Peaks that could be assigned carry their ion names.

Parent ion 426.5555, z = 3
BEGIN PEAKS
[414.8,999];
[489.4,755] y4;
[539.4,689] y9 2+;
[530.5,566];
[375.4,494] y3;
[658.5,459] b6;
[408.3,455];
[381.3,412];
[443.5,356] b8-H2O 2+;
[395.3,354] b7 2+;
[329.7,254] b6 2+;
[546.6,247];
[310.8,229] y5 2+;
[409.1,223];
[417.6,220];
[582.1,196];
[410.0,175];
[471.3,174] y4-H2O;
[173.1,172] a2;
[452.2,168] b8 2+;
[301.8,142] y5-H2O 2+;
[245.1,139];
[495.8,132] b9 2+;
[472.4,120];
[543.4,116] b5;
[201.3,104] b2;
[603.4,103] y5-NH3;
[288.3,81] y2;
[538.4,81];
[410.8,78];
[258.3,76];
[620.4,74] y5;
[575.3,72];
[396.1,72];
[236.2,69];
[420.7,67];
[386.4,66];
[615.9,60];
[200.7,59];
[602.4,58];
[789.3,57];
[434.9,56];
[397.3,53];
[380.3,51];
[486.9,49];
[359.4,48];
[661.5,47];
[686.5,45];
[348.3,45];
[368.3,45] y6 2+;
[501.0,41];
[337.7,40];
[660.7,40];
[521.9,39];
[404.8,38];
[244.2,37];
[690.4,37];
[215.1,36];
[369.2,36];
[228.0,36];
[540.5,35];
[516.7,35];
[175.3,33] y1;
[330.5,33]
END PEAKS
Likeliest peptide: SLKDVDMNSLR (confidence 0.99)
Elemental formula: C52H92N16O19S; Calculated mass: 1276.6445 Da; Bond coverage: 7 of 10; Species: Butyrivibrio fibrisolvens; Measured neutral mass: 1276.645 Da

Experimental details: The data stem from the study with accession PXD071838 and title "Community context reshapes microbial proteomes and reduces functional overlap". enzyme=trypsin. Fragmentation mode: CID. The fragment scans are low resolution (about ±0.5 m/z).